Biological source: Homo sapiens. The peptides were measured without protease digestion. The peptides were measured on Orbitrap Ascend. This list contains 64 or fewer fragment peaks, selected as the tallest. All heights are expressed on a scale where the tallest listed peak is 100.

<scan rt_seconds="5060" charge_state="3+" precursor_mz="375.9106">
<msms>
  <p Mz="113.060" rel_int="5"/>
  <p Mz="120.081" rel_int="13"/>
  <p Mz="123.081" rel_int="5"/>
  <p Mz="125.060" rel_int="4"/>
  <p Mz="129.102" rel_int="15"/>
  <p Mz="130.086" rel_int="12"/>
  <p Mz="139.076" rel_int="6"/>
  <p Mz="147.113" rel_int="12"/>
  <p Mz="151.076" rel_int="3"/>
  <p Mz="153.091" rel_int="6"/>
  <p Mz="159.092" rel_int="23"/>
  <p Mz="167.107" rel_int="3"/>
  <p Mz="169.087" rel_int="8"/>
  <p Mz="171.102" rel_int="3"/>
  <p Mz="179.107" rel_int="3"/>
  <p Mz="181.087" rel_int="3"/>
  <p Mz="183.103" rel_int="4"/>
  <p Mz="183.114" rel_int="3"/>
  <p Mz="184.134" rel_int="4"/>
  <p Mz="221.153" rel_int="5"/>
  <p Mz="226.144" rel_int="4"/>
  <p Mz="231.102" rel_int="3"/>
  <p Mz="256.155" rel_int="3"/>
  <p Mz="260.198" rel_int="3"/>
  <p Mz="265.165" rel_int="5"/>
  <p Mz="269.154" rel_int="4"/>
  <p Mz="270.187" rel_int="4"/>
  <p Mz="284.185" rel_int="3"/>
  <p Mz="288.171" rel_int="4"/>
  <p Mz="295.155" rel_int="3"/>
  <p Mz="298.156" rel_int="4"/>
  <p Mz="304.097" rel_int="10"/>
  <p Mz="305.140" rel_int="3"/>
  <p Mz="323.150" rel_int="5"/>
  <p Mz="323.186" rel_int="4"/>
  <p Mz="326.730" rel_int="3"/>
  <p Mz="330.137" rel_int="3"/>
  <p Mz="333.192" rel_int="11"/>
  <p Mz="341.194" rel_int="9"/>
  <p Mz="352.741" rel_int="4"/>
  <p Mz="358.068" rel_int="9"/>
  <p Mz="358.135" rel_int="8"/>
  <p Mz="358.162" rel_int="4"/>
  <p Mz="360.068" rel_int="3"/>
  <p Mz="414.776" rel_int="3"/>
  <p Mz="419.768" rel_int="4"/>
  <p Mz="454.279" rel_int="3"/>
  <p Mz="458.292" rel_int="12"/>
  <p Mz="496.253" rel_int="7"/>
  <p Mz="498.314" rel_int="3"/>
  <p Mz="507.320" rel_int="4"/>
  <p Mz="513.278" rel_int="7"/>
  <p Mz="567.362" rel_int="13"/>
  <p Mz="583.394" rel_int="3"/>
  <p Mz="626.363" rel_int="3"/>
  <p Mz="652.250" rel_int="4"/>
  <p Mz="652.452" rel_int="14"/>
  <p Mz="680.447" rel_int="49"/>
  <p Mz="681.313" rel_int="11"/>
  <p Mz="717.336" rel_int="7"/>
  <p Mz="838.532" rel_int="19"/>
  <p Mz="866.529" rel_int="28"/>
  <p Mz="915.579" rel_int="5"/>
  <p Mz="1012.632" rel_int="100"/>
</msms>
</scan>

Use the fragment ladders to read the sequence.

The precursor m/z of 375.9106 at charge 3+ translates to a neutral mass of 1124.710 Da.

The y ions, taken from the C-terminus, build up from water plus a proton (19.018):
y1 147.113: +128.095 = K
y2 333.192: +186.079 = W
y? 915.579: +582.387 = an unassigned stretch
y? 1012.632: +97.053 = P
What remains between the final y ion and the whole peptide (MH+)? 113.09 = L/I

Take a proton (1.007) as the start and read the b series from the N-terminus:
b? 454.279: +453.272 = an unassigned stretch
b? 567.362: +113.083 = L/I
b? 680.447: +113.085 = L/I
Mass difference, last b ion to MH+ minus H2O: 427.26 = an unassigned stretch

Joining the ladders at b 454.279 and y 915.579: 243.13 = a gap consistent with D + K, or R + S
Joining the ladders at b 680.447 and y 333.192: 113.09 = L/I

What the steps support is LP<243.13>LLLWK; they leave the rest open. L = Leu or Ile.

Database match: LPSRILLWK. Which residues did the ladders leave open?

Gap 243.13 -> SR (243.133)
Its calculated mass is 1124.707 Da, and the precursor gives 1124.710.

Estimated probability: 99%
Peak annotations:
ion	m/z
y1-H2O+	129.102
y1-NH3+	130.086
y1+	147.113
imm W	159.092
b5++	284.185
internal PSR-H2O	323.186
y2+	333.192
internal PSR	341.194
y6++	414.776
b4+	454.279
y7++	458.292
b5+	567.362
a6+	652.452
b6+	680.447
y7+	915.579
y8+	1012.632